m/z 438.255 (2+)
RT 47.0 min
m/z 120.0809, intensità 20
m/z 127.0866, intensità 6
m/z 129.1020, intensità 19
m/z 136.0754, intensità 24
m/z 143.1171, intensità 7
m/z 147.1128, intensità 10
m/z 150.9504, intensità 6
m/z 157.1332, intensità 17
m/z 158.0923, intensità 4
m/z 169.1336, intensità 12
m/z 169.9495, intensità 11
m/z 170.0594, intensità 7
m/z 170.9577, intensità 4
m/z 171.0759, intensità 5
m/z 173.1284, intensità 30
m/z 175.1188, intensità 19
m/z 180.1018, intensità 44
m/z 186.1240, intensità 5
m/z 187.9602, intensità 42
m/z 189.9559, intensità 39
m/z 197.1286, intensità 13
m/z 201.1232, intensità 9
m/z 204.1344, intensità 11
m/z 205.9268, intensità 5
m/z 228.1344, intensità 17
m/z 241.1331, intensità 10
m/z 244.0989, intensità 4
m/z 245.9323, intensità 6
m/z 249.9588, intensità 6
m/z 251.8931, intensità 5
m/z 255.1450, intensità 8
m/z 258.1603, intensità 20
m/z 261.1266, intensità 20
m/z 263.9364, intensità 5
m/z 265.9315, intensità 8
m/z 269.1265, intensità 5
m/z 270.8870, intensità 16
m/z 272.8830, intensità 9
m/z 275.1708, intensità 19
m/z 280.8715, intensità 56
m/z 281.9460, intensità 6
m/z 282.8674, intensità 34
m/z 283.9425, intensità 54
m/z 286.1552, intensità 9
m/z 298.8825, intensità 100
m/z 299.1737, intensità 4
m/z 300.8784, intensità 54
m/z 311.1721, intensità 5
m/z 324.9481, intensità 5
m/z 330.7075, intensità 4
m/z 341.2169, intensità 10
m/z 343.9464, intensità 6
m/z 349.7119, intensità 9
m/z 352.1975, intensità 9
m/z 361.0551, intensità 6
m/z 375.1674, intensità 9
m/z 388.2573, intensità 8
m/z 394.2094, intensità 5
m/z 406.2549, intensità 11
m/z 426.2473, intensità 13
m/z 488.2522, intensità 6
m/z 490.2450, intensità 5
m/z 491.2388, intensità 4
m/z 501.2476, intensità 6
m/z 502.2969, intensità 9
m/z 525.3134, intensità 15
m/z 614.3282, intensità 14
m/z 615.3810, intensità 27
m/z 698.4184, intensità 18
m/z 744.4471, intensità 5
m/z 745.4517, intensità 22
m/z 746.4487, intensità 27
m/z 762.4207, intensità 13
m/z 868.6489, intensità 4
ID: IM(ox)INLAGK
Probability correct: 0.90
Modifications: oxidation on M2
Chemical formula: C38H70N10O11S
Calculated monoisotopic mass: 874.4946 Da
Bonds covered: 7 of 7
Source protein: Dynein heavy chain, cytoplasmic (PTSG_05192, F2UAS2)
Protein positions: 3586-3593
Measured neutral mass: 874.495 Da
Order taken from the database: none
Labelled peaks:
129.1020	y1-H2O
147.1128	y1
186.1240	y2-H2O
197.1286	b2-CH4SO
204.1344	y2
261.1266	b2
275.1708	y3
388.2573	y4
406.2549	p-CH4SO++
488.2522	b4
502.2969	y5
615.3810	y6
698.4184	y7-CH4SO
762.4207	y7

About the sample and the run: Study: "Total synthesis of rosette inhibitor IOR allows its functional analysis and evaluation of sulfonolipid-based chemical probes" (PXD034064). Digestion: trypsin.